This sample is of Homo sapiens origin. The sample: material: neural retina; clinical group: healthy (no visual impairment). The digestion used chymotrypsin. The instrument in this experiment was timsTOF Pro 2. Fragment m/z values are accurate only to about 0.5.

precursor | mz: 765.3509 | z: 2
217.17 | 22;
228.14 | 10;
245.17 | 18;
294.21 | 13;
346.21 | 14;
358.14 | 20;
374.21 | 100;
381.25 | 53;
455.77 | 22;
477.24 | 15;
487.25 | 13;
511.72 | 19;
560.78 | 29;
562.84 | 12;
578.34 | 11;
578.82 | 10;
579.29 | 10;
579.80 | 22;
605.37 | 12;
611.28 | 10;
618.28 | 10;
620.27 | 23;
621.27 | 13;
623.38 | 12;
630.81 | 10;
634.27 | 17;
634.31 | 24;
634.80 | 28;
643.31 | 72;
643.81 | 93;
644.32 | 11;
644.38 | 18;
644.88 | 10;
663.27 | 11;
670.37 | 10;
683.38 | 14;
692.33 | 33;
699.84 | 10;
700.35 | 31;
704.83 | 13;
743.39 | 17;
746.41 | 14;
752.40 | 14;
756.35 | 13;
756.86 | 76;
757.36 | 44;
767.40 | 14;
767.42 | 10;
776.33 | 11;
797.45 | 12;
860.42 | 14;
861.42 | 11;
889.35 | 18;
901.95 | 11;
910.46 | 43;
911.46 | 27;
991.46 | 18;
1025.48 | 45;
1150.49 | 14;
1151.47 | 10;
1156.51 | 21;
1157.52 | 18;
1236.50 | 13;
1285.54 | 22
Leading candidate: MIEMDGTENKSKF
Confidence in the match: 0.99
Competing matches: none close
Monoisotopic mass: 1528.6902 Da
Intensity explained: 46%
Cleavages seen: 9 of 12
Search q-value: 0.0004
Protein match: Alpha-enolase (ENO1, P06733)
Taxon: Homo sapiens
Precursor neutral mass: 1528.687 Da
Residues whose order the peaks leave open: G6-T7, N9-K10, K12-F13
Annotation:
a2: 217.17
b2: 245.17
y2: 294.21
a3: 346.21
b3: 374.21
y3: 381.25
y8(2+): 455.77
a4: 477.24
b4-H2O: 487.25
y10(2+): 578.82
y5-H2O: 605.37
b5: 620.27
y5: 623.38
y11(2+): 643.31
y12(2+): 699.84
y6: 752.40
parent-H2O(2+): 756.35
b8-H2O: 889.35
y8: 910.46
y8 M+1: 911.46
y9: 1025.48
y10: 1156.51
y10 M+1: 1157.52
b11: 1236.50
y11: 1285.54